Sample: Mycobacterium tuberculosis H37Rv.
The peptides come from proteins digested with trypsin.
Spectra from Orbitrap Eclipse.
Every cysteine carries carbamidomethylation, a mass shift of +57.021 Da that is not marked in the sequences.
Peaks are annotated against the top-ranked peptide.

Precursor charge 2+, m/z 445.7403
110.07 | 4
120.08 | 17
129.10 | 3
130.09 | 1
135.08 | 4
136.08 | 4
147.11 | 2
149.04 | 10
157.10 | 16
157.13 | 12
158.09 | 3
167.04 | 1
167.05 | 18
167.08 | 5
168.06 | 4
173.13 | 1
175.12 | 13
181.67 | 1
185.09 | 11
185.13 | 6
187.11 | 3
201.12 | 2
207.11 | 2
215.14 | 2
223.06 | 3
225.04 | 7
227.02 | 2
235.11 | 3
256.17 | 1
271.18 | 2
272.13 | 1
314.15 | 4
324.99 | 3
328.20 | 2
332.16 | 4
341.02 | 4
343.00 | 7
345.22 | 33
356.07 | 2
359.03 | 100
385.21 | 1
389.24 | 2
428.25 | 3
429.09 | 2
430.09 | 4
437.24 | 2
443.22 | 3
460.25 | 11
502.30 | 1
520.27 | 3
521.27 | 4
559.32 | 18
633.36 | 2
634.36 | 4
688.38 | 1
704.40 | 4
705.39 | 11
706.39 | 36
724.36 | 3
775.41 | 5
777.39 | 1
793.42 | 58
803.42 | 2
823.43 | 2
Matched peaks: 175.12 [y1] | 345.22 [y3] | 460.25 [y4] | 559.32 [y5] | 706.39 [y6] | 793.42 [y7] | 185.09 [b2] | 332.16 [b3] | 158.09 [y1-17] | 271.18 [y2-17] | 328.20 [y3-17] | 443.22 [y4-17] | 688.38 [y6-18] | 775.41 [y7-18] | 167.08 [b2-18] | 314.15 [b3-18] | 157.10 [a2] | 207.11 [int. SF-28] | 235.11 [int. SF] | 120.08 [immonium F]
Match: PSFVDGLR
Match confidence: 99%
Modifications: none; Calculated mass: 889.4658 Da; Precursor error: +0.3 ppm; Intensity explained: 49%; Cleavages seen: 6 of 7; Stretches of unproven order: G6-L7